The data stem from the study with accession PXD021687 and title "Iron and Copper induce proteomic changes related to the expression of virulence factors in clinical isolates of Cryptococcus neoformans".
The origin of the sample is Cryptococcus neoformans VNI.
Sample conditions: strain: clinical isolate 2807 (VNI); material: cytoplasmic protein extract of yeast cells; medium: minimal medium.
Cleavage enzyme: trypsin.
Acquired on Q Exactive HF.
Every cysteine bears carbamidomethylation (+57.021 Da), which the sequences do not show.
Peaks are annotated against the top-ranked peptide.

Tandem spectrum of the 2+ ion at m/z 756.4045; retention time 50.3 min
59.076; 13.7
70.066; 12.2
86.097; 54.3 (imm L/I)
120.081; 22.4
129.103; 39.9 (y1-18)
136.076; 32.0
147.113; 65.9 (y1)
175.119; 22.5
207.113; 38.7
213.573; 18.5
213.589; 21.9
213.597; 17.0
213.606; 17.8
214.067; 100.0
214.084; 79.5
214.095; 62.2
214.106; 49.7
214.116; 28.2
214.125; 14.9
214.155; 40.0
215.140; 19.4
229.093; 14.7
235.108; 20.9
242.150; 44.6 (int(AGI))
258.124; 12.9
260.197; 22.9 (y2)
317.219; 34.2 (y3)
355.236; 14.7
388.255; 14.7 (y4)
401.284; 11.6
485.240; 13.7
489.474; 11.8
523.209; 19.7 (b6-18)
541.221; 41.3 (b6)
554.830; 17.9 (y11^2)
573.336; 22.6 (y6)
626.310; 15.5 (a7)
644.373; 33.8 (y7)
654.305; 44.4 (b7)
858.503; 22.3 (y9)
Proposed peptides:
1. MGGASHITIAANAGIK (99%)
Chemical formula: C64H110N20O20S
Precursor error: +1.2 ppm
Matched intensity: 41%
Cleavages seen: 9 of 15
Species: Cryptococcus neoformans
Neutral mass: 1510.794 Da